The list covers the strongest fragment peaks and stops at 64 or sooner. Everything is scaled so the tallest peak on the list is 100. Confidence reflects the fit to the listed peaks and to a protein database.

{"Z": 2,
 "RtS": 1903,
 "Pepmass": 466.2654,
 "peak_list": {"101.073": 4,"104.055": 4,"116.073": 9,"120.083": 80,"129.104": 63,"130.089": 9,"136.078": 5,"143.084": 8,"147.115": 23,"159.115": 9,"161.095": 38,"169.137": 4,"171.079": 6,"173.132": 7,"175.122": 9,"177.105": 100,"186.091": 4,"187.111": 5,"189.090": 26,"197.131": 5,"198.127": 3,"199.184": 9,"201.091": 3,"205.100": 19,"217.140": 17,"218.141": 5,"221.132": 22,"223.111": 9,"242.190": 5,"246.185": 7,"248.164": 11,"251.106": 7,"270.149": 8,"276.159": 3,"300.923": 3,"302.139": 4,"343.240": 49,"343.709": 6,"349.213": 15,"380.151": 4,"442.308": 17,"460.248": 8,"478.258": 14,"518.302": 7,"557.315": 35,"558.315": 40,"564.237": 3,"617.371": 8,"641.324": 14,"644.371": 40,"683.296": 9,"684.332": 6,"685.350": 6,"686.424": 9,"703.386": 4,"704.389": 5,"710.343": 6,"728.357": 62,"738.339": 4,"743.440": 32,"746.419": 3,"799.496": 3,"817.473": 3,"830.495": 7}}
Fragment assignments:
ion	m/z
y(1)-H2O	129.10
y(1)-NH3	130.09
y(1)	147.12
a(2)	161.10
b(2)-H2O	171.08
b(2)	189.09
y(2)	246.19
b(3)-H2O	270.15
int VSD	302.14
y(3)	343.24
y(4)	442.31
y(6)	644.37
y(7)	743.44
Top hit: TSVSDVPVK
Confidence: confident, 99%
Modified residues: none
Calculated mass: 930.5022 Da
Precursor mass error: +15.1 ppm
Share of listed intensity explained: 33%
Backbone bonds with an ion: 6 of 8
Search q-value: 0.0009
Protein: Alanine--tRNA ligase (alaS, A0A1D2KAI1)
Taxon: Brochothrix thermosphacta
Neutral mass: 930.516 Da
Residues the ladder does not order: T1-S2, S4-D5
Further peaks fit a co-eluting peptide: GFSYETTK, 2+, precursor 466.73. Ions: b(2) 205.10, y(2) 248.16, y(3) 349.21, y(4) 478.26, y(5) 641.32, y(6) 728.36

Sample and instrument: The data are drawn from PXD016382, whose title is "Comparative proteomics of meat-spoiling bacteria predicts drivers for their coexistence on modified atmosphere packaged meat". Sample conditions: material: bacterial cells; medium: meat simulation medium; time: exponential growth phase. The protease used was trypsin. The mass spectrometer used was Q Exactive HF-X, with HCD as the fragmentation method.